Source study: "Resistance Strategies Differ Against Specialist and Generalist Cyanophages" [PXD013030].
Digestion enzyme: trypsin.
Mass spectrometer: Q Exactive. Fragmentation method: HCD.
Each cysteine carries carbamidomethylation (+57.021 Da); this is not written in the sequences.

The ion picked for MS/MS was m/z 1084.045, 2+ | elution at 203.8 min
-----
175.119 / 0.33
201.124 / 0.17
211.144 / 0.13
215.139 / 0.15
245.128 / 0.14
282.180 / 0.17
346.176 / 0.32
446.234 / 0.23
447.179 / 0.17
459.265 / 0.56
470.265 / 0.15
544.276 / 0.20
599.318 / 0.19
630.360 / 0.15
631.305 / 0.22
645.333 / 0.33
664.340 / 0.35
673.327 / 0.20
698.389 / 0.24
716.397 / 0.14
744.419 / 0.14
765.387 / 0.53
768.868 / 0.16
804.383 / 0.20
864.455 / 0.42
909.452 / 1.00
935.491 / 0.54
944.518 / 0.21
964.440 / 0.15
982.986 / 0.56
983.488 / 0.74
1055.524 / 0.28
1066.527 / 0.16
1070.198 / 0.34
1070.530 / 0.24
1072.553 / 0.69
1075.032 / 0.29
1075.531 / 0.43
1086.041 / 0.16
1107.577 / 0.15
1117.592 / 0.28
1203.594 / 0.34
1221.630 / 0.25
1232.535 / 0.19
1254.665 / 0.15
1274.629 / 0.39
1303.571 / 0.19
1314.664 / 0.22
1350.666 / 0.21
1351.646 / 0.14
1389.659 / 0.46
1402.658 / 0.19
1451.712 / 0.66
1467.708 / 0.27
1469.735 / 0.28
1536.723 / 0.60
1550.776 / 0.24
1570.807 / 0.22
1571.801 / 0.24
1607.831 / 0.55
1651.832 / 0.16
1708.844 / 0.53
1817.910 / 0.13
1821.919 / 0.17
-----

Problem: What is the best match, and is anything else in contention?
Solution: TPFLGTVTENYSLVADGGIGR 90%

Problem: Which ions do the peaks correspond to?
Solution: 1451.712 y14+, 459.265 b4+, 1708.844 b16+, 1075.531 prec-NH3++, 645.333 y7+, 175.119 y1+, 346.176 b3+, 1221.630 y12+, 698.389 b7-H2O+, 1550.776 y15+, 1350.666 y13+, 944.518 y10+, 599.318 b6-H2O+, 1821.919 y18+, 1651.832 y16+, 1107.577 y11+, 716.397 b7+

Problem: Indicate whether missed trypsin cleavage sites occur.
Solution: Missed sites: 0.